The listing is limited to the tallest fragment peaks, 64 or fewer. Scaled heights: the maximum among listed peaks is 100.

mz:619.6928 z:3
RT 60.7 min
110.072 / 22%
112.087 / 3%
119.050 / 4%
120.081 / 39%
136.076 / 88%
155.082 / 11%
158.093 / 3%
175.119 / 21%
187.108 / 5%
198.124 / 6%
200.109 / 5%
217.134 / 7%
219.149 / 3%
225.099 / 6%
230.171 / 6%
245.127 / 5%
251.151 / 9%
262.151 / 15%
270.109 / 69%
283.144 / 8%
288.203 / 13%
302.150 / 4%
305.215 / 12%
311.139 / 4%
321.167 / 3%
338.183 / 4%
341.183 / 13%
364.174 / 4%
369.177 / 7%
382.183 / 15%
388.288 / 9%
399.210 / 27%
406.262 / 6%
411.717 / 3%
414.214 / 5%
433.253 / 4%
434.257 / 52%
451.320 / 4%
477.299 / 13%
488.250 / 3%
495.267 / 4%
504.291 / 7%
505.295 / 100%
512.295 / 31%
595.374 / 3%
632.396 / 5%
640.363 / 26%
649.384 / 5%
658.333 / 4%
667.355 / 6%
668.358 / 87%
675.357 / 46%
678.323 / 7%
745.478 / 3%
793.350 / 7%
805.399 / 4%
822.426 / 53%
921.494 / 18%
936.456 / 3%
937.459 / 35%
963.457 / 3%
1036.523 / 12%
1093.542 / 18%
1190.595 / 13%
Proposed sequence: (+304.21)-VVEIYGPEASGK(+304.21)
How sure: high
PTMs: a TMTpro tag on the N-terminus and a TMTpro tag on K12; Molecular formula: C72[13C]14H139N15[15N]4O25; Matched intensity: 12%; Residues whose order the peaks leave open: V1-E3, Y5-A9, S10-G11
Ions assigned: {"Y immonium": 136.076, "intact tag": 305.215, "y1": 451.320, "y3": 595.374, "b3": 632.396, "y4-NH3": 649.384, "b4": 745.478}

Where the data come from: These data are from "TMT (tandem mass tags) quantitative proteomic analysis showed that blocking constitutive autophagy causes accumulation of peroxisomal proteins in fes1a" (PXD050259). The sample material stems from Arabidopsis thaliana. The sample: material: seedlings; medium: MS solid medium. The peptides result from digestion with trypsin. Setup: Q Exactive HF, HCD.